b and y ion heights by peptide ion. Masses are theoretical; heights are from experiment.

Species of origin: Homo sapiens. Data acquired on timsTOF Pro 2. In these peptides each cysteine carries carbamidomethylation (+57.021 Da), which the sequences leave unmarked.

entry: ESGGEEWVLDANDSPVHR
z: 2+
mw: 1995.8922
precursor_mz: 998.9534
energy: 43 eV
peaks:
  710.358: 1000  # y6
  312.178: 944  # y2
  895.438: 670  # y8
  508.299: 620  # y4
  595.331: 604  # y5
  775.289: 503  # b7
  589.210: 430  # b6

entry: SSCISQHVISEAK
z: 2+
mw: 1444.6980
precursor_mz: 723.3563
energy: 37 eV
peaks:
  783.436: 1000  # y7
  335.102: 669  # b3
  434.225: 605  # y4
  998.527: 577  # y9
  646.377: 441  # y6
  1271.641: 416  # y11
  1012.488: 384  # b9
  448.186: 363  # b4
  547.309: 349  # y5
  911.495: 342  # y8
  899.404: 327  # b8
  1111.611: 278  # y10
  1099.520: 267  # b10
  800.336: 246  # b7
  1299.600: 149  # b12

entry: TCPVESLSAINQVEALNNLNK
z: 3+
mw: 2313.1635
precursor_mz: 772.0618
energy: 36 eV
peaks:
  1014.558: 1000  # y9
  458.207: 995  # b4
  674.281: 822  # b6
  915.489: 691  # y8
  602.326: 544  # y5
  715.410: 523  # y6
  1300.620: 508  # b12
  764.410: 492  # y14^2
  587.249: 482  # b5
  945.435: 456  # b9
  1027.050: 424  # y19^2
  786.447: 283  # y7
  787.365: 257  # b7

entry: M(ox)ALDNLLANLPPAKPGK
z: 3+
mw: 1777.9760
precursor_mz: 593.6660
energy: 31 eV
peaks:
  694.425: 1000  # y7
  597.372: 541  # y6
  787.402: 454  # b7
  461.279: 449  # y9^2
  972.482: 372  # b9
  780.959: 345  # y15^2
  674.318: 320  # b6
  561.234: 273  # b5
  921.552: 189  # y9
  992.589: 186  # y10
  1085.566: 72  # b10

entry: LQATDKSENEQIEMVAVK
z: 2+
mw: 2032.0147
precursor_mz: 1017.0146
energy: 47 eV
peaks:
  1116.517: 1000  # b10
  987.474: 846  # b9
  1357.659: 790  # b12
  529.262: 686  # b5
  676.370: 678  # y6
  657.357: 665  # b6
  1486.702: 524  # b13
  1289.641: 224  # y11

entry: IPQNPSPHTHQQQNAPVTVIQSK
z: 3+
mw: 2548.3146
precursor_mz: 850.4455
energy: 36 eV
peaks:
  486.749: 1000  # b9^2
  908.477: 609  # y16^2
  1049.045: 551  # y19^2
  839.906: 547  # b15^2
  747.366: 529  # b13^2
  675.404: 438  # y6
  871.525: 387  # y8
  804.387: 380  # b14^2
  957.003: 369  # y17^2
  1056.605: 365  # y10
  1170.096: 354  # y21^2
  1000.519: 303  # y18^2
  1106.067: 292  # y20^2

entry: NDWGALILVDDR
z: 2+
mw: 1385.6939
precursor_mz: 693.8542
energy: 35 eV
peaks:
  473.178: 1000  # b4
  617.325: 807  # y5
  730.409: 796  # y6
  230.077: 672  # b2
  290.146: 629  # y2
  416.156: 516  # b3
  971.552: 505  # y9
  770.383: 484  # b7
  405.173: 468  # y3
  504.241: 430  # y4
  843.493: 430  # y7
  544.215: 177  # b5
  914.531: 108  # y8